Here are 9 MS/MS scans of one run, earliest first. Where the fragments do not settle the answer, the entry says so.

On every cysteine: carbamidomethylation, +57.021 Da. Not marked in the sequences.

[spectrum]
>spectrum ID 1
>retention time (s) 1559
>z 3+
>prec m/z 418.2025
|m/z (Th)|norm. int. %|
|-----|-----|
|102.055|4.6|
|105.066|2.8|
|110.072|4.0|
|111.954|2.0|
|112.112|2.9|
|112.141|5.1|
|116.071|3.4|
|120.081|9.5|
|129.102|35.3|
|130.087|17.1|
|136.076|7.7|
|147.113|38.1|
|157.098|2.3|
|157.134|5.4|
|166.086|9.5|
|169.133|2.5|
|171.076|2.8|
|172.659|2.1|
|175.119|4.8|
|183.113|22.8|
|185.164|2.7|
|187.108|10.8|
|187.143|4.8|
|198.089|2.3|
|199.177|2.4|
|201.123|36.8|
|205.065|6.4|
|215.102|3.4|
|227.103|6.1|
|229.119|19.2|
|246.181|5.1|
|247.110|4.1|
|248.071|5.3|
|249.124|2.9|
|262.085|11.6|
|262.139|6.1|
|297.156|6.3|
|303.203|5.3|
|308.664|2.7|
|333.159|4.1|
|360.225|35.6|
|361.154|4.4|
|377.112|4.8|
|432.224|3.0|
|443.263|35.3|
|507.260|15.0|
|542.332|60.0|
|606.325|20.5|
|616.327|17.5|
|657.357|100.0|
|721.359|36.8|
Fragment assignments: 147.113 -> y(1) +K; 262.139 -> y(2) +D; 616.327 -> y(5) +PEK; 308.664 -> y(5)(2+); 248.071 -> b(2) +SC; 377.112 -> b(3) +E; 129.102 -> y(1)-H2O; 130.087 -> y(1)-NH3; 187.108 -> y(3)-NH3(2+); 102.055 -> immonium E; 120.081 -> immonium F
ID: SCEFIPEKDK, probability 0.60; none of these, probability 0.40
Observed mass: 1251.586 Da

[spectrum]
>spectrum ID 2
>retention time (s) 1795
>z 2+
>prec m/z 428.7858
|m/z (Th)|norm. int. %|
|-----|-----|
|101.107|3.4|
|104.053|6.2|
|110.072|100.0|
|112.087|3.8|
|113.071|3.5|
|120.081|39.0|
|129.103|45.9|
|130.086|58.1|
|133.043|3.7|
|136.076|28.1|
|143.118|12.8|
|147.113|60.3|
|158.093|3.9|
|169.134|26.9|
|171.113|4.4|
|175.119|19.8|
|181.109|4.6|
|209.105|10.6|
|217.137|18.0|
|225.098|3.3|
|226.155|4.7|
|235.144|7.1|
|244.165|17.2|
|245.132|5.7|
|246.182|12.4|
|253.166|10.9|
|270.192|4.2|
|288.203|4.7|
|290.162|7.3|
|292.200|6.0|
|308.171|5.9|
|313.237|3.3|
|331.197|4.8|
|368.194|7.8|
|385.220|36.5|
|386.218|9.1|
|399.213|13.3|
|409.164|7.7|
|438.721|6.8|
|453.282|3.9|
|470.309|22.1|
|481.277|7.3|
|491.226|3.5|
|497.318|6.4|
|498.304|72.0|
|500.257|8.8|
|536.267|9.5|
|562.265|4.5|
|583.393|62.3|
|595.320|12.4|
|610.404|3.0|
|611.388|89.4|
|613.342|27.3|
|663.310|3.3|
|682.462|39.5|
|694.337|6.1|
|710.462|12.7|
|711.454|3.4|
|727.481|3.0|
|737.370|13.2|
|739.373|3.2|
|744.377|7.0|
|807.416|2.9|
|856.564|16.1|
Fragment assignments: 147.113 -> y(1) +K; 246.182 -> y(2) +V; 270.192 -> b(2) +IR; 385.220 -> b(3) +D; 498.304 -> b(4) +L; 611.388 -> b(5) +I; 710.462 -> b(6) +V; 129.103 -> y(1)-H2O; 130.086 -> y(1)-NH3; 253.166 -> b(2)-NH3; 368.194 -> b(3)-NH3; 481.277 -> b(4)-NH3; 470.309 -> a(4); 583.393 -> a(5); 682.462 -> a(6); 856.564 -> prec; 101.107 -> immonium K; 112.087 -> immonium R-NH3
ID: IRDLIVK, probability 0.75; none of these, probability 0.25
Observed mass: 855.557 Da
Looks chimeric with: GLHAVLSAHSHR, 3+, precursor 428.90. Ions: 171.113 -> b(2); 175.119 -> y(1); 308.171 -> b(3); 399.213 -> y(3); 536.267 -> y(4); 694.337 -> y(6)

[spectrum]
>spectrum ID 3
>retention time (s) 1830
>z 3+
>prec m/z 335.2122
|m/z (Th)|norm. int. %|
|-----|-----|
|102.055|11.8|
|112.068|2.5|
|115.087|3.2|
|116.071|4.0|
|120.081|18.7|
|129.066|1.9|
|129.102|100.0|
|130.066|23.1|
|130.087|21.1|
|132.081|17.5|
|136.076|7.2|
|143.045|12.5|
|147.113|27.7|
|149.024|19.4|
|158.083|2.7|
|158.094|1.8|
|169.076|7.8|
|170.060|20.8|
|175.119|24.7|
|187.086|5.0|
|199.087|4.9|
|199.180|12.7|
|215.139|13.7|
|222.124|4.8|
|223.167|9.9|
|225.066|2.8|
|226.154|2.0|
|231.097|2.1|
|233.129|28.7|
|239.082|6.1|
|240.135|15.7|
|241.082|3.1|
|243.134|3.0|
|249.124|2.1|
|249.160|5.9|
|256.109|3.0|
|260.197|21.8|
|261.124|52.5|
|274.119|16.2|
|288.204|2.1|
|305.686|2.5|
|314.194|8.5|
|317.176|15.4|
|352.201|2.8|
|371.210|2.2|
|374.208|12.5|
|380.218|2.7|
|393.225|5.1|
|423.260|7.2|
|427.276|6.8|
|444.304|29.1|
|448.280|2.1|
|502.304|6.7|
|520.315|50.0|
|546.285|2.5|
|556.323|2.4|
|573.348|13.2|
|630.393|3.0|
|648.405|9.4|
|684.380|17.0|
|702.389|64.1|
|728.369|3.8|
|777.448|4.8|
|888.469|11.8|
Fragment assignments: 147.113 -> y(1) +K; 260.197 -> y(2) +I; 423.260 -> y(3) +Y; 520.315 -> y(4) +P; 648.405 -> y(5) +K; 777.448 -> y(6) +E; 129.102 -> y(1)-H2O; 130.087 -> y(1)-NH3; 502.304 -> y(4)-H2O; 380.218 -> y(6)-H2O(2+); 199.180 -> a(2); 102.055 -> immonium E; 136.076 -> immonium Y
ID: LLEKPYIK, probability 0.99
Mods: none; Bond coverage: 6 of 7; Protein: Endonuclease/exonuclease/phosphatase familyprotein (TPE_0469, S5ZSB1); Observed mass: 1002.615 Da

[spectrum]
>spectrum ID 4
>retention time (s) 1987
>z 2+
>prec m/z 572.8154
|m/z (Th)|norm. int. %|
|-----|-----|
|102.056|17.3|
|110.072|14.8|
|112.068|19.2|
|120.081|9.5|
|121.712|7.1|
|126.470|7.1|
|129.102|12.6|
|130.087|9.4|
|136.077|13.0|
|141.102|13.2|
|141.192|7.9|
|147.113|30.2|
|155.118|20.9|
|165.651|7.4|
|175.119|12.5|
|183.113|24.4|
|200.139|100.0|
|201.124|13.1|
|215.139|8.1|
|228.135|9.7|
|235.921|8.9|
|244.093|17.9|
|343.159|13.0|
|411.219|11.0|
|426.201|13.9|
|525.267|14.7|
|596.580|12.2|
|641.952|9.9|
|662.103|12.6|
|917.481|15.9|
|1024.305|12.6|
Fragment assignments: -
ID: unassigned
Observed mass: 1143.616 Da

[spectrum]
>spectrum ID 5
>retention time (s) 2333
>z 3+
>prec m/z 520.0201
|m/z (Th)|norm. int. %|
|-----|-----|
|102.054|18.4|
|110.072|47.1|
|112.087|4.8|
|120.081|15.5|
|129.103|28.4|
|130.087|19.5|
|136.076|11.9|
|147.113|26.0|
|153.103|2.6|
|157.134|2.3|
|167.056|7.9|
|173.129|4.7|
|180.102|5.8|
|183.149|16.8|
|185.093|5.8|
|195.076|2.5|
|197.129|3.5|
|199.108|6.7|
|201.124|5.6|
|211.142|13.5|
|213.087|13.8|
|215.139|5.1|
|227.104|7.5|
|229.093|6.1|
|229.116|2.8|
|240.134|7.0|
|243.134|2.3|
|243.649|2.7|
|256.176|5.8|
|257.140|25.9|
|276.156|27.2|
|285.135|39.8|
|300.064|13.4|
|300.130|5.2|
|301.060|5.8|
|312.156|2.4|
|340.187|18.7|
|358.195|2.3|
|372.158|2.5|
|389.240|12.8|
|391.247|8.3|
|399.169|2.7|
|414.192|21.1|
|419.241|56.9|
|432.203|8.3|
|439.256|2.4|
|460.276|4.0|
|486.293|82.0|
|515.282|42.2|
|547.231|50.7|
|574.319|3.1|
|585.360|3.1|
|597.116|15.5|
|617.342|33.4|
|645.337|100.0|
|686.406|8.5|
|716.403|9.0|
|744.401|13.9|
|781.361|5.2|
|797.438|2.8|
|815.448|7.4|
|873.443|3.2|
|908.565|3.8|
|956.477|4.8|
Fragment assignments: -
ID: none found
Observed mass: 1557.038 Da

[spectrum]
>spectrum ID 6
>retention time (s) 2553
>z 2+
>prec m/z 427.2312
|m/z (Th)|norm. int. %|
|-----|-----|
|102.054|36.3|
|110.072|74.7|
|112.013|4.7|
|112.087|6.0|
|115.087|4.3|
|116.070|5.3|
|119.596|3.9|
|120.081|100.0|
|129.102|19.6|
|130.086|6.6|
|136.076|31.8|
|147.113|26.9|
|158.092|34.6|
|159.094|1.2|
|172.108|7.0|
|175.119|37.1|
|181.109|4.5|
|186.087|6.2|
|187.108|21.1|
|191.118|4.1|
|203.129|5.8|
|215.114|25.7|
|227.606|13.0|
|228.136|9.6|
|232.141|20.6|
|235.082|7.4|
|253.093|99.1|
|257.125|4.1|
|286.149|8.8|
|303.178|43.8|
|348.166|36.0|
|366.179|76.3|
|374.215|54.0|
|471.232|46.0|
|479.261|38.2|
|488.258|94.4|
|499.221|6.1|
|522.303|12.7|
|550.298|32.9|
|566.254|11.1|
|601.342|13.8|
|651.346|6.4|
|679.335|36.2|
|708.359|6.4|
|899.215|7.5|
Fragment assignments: -
ID: no reliable match
Observed mass: 852.448 Da
Some peaks fit a peptide that may have been co-isolated: HDILAELNAAGR, 3+, precursor 427.23. Ions: 175.119 -> y(1); 232.141 -> y(2); 253.093 -> b(2); 303.178 -> y(3); 366.179 -> b(3); 374.215 -> y(4); 479.261 -> b(4); 488.258 -> y(5); 550.298 -> b(5); 601.342 -> y(6)

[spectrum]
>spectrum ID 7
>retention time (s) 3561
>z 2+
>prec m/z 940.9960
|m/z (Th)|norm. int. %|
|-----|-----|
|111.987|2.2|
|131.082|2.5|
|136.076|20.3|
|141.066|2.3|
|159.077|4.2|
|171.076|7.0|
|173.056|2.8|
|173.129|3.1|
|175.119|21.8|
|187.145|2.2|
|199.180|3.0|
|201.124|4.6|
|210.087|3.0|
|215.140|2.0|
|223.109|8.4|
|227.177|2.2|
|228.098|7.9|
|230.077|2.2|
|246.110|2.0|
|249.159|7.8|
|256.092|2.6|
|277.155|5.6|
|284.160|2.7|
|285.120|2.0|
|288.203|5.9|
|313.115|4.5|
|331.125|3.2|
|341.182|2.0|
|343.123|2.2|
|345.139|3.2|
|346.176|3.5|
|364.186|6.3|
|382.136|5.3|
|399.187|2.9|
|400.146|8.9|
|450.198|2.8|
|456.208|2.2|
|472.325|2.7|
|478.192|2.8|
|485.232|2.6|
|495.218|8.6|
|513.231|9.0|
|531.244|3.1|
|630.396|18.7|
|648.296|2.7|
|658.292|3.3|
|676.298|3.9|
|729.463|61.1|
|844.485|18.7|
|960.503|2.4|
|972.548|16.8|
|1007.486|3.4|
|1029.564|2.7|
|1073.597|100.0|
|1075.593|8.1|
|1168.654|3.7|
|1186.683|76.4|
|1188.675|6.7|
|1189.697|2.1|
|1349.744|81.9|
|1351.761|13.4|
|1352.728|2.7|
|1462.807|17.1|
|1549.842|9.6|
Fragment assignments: -
ID: unknown
Observed mass: 1879.977 Da
Some peaks fit a peptide that may have been co-isolated: GDGTSLYITQDVGTAILR, 2+, precursor 940.50. Ions: 173.056 -> b(2); 175.119 -> y(1); 230.077 -> b(3); 288.203 -> y(2); 331.125 -> b(4); 472.325 -> y(4); 531.244 -> b(6); 630.396 -> y(6); 729.463 -> y(7); 844.485 -> y(8); 972.548 -> y(9); 1073.597 -> y(10); 1186.683 -> y(11); 1349.744 -> y(12)

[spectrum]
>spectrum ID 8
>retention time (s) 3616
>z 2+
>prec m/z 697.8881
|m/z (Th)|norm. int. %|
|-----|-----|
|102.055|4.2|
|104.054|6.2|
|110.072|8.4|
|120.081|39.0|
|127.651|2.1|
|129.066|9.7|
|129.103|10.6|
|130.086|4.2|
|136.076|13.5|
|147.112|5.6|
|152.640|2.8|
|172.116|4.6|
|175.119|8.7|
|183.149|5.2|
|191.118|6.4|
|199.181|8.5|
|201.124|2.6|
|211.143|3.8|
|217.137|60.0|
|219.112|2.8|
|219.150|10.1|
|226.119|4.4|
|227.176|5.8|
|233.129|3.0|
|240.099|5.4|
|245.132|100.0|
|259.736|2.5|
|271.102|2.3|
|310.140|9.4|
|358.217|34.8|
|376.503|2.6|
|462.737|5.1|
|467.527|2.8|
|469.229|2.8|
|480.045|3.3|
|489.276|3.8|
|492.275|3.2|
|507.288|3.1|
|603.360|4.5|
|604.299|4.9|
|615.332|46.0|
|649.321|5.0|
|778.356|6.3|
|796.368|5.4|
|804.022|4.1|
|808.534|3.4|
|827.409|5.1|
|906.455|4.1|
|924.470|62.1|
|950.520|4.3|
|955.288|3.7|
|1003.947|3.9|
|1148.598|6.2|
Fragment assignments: 147.112 -> y(1) +K; 615.332 -> y(5); 827.409 -> y(7) +PD; 924.470 -> y(8) +P; 462.737 -> y(8)(2+); 245.132 -> b(2) +ML; 358.217 -> b(3) +L; 129.103 -> y(1)-H2O; 130.086 -> y(1)-NH3; 906.455 -> y(8)-H2O; 217.137 -> a(2); 183.149 -> internal IP-CO; 199.181 -> internal LL-CO; 211.143 -> internal IP; 227.176 -> internal LL; 310.140 -> internal PPD; 469.229 -> internal PLEE; 649.321 -> internal PPDPLE; 102.055 -> immonium E; 104.054 -> immonium M
ID: MLLIPPDPLEEK, probability 0.70; none of these, probability 0.30
Observed mass: 1393.762 Da

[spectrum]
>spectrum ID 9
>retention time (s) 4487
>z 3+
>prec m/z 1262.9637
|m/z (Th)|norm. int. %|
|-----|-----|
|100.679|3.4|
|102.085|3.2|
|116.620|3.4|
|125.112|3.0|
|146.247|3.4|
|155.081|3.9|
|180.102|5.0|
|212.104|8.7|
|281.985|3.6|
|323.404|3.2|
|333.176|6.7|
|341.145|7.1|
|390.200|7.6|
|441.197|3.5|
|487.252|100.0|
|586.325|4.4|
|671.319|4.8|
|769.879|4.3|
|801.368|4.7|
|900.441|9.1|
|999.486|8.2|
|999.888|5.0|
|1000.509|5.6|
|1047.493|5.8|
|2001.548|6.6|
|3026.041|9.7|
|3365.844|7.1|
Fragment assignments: 333.176 -> y(3) +GEK; 390.200 -> y(4) +G; 487.252 -> y(5) +P; 586.325 -> y(6) +V; 900.441 -> b(8); 769.879 -> b(14)(2+); 155.081 -> internal PG; 212.104 -> internal PGG; 341.145 -> internal PGGE; 441.197 -> internal VPDE
ID: VVGSFCIHVPDEVVVAGGAIATGLCSGSQFWVPGGEK, probability 0.60; none of these, probability 0.40
Observed mass: 3785.869 Da

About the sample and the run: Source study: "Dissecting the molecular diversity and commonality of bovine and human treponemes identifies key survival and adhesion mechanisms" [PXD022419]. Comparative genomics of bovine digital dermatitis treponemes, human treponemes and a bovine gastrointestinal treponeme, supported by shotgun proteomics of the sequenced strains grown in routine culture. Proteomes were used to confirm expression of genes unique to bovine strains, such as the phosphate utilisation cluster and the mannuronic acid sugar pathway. Sample conditions: organism: Treponema pedis; material: cell pellet. Peptides were generated by digestion with trypsin. Instrument of acquisition: Q Exactive.